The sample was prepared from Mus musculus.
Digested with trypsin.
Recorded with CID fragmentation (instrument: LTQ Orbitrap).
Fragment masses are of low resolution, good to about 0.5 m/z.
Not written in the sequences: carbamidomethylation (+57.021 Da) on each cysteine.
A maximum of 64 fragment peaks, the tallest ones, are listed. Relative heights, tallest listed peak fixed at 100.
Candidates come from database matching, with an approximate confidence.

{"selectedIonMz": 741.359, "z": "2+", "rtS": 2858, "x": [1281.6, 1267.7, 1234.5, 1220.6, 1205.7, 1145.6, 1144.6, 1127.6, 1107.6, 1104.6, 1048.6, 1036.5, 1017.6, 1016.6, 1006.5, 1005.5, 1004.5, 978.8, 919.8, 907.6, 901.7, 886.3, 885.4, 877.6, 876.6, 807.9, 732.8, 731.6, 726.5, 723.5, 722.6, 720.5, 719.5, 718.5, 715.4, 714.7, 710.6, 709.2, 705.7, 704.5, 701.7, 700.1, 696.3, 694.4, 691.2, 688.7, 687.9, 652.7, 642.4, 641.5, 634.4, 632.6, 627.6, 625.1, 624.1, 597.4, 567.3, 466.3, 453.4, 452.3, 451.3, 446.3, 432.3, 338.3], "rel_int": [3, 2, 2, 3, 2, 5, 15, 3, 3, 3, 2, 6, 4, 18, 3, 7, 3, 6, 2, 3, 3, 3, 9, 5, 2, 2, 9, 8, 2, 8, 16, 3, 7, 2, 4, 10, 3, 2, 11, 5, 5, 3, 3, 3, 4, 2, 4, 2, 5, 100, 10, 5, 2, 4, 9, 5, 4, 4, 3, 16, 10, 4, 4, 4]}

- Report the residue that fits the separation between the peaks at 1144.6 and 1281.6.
  Gap of 137.0 observed, consistent with residue mass 137.1 for histidine (H).

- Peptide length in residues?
  The peptide has 12 residues.

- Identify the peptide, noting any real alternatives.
  TVHQMFYEALDK
Certainty: 99%

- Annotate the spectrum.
  446.3 (y4), 885.4 (y7), 1016.6 (y8), 1144.6 (y9), 1281.6 (y10), 641.5 (y10²⁺), 338.3 (b3), 466.3 (b4), 597.4 (b5), 907.6 (b7), 1036.5 (b8), 1107.6 (b9), 1220.6 (b10), 1127.6 (y9-NH3), 886.3 (y7 13C), 1017.6 (y8 13C), 1145.6 (y9 13C)

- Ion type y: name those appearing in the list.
  y4, y7, y8, y9 and y10.

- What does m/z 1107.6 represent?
  The ion at m/z 1107.6 is b9, corresponding to the first 9 residues (TVHQMFYEA), charge 1+.

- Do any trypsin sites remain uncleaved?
  Count: 0.